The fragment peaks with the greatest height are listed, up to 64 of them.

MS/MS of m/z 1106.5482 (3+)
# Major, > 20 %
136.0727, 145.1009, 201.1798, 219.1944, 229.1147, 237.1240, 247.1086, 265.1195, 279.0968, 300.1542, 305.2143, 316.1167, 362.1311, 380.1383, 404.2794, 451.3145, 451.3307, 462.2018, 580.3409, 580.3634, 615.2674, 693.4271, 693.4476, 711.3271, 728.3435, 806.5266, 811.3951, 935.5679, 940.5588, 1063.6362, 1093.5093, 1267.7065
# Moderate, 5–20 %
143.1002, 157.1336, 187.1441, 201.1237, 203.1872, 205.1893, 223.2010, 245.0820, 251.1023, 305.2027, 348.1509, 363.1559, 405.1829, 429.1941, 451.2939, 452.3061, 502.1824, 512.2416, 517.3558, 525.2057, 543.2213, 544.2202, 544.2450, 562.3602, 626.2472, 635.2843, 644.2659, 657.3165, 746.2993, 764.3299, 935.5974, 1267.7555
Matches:
1. IDAIDEATYTYDYTISGGTGFQEILEK[iTRAQ8plex] | 90%
Precursor mass error: +1.4 ppm
Share of listed intensity explained: 39%
Bond coverage: 12 of 26
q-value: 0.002
Observed mass: 3316.623 Da
Assignments:
b3: 300.15
y3: 693.45
b2: 229.11
y1: 451.31
y2: 580.36
y5: 935.57
y4: 806.53
b8-18: 811.40
b7: 728.34
y8: 1267.71
y6: 1063.64
b10: 1093.51
cleaved tag: 305.21
internal AIDE: 429.19
a2: 201.12
y2-18: 562.36
b6: 657.32

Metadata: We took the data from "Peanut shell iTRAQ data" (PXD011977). The analysed material came from Arachis hypogaea. Experimental condition: run type: fraction series; material: shell; extract: high-pH reversed-phase peptide fraction; itraq channels: mixed treatment conditions. Digestion was done with trypsin. Acquired on TripleTOF 5600.